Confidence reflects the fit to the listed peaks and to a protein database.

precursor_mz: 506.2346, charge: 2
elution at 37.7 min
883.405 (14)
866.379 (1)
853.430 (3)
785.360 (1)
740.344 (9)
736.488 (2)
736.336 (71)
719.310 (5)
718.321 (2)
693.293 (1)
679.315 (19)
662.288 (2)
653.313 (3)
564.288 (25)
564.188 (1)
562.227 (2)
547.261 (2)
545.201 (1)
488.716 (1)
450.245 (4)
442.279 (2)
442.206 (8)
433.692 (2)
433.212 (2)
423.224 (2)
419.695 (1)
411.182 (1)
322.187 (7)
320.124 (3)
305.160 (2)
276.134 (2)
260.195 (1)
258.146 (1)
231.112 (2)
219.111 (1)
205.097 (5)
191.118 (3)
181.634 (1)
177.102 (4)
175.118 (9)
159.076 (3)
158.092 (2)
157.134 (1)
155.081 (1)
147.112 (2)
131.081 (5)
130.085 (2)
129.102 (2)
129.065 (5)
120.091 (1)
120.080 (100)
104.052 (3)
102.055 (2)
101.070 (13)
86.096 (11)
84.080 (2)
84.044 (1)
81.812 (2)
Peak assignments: 175.12 y1 +R, 322.19 y2 +F, 450.25 y3 +Q, 564.29 y4 +N, 679.32 y5 +D, 736.34 y6 +G, 883.41 y7 +F, 442.21 y7^2+, 129.07 b2 +GA, 276.13 b3 +F, 562.23 b6 +GDN, 158.09 y1-NH3, 305.16 y2-NH3, 547.26 y4-NH3, 662.29 y5-NH3, 718.32 y6-H2O, 719.31 y6-NH3, 866.38 y7-NH3, 433.69 y7-NH3^2+, 545.20 b6-NH3, 101.07 a2, 177.10 int(FG-CO), 191.12 int(AF-CO), 205.10 int(FG), 219.11 int(AF), 320.12 int(FGD), 84.04 imm. Q-NH3, 120.08 imm. F
Ranking: {"GAFGDNQFR": "firm, 99%"}
PTMs: none | Elemental formula: C44H62N14O14 | Mass error: -2.3 ppm | Matched intensity: 81% | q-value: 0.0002 | Precursor neutral mass: 1010.455 Da | Order not fixed by the main ion series: G1-A2

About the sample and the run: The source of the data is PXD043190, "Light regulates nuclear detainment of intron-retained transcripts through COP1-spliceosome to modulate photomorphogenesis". Species sampled: Arabidopsis thaliana. The sample: genotype: DCS3 overexpression (HA tag); treatment: immunoprecipitation bait DCS3 (HA tag). The enzyme used for digestion was trypsin. Instrument: Orbitrap Fusion, HCD.